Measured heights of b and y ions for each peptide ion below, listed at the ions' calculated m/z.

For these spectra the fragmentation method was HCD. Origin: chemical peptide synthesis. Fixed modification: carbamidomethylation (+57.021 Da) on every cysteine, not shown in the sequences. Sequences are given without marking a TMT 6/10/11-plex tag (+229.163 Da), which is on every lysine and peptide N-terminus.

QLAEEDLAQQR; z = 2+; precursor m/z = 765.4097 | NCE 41
175.119 / 490 <y1>
303.178 / 100 <y2>
358.229 / 790 <b1>
431.236 / 60 <y3>
471.313 / 310 <b2>
502.273 / 110 <y4>
542.350 / 320 <b3>
615.357 / 1000 <y5>
671.393 / 240 <b4>
730.384 / 170 <y6>
800.435 / 120 <b5>
859.427 / 130 <y7>
915.462 / 880 <b6>
988.469 / 90 <y8>
1028.546 / 180 <b7>
1059.506 / 210 <y9>
1099.583 / 130 <b8>
1172.591 / 290 <y10>
1355.700 / 120 <b10>

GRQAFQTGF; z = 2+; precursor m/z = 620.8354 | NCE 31
166.086 / 490 <y1>
223.108 / 410 <y2>
287.192 / 120 <b1>
324.155 / 170 <y3>
395.232 / 230 <b5^2>
459.261 / 1000 <b6^2>
509.785 / 450 <b7^2>
538.296 / 690 <b8^2>
571.351 / 180 <b3>
789.457 / 270 <b5>
917.515 / 430 <b6>
1018.563 / 150 <b7>

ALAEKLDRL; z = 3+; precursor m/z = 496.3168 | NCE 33
132.102 / 30 <y1>
288.203 / 750 <y2>
301.207 / 160 <b1>
403.230 / 50 <y3>
414.291 / 160 <b2>
437.290 / 190 <y5^2>
485.328 / 160 <b3>
486.318 / 450 <b5^2>
501.811 / 30 <y6^2>
516.314 / 30 <y4>
537.329 / 110 <y7^2>
542.860 / 230 <b6^2>
593.871 / 100 <y8^2>
600.374 / 1000 <b7^2>
614.371 / 160 <b4>

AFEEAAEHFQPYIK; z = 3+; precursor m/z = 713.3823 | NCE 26
301.207 / 10 <b1>
375.242 / 50 <y4^2>
376.276 / 100 <y1>
439.271 / 10 <y5^2>
489.360 / 50 <y2>
557.772 / 440 <b8^2>
577.318 / 10 <b3>
581.335 / 80 <y7^2>
631.306 / 360 <b9^2>
645.856 / 10 <y8^2>
652.423 / 50 <y3>
695.335 / 1000 <b10^2>
706.361 / 30 <b4>
716.893 / 20 <y10^2>
743.862 / 20 <b11^2>
749.476 / 860 <y4>
777.398 / 30 <b5>
825.393 / 30 <b12^2>
848.435 / 50 <b6>
877.534 / 140 <y5>
881.936 / 30 <b13^2>
919.470 / 10 <y13^2>
977.478 / 200 <b7>
1024.603 / 90 <y6>
1114.537 / 30 <b8>
1261.605 / 20 <b9>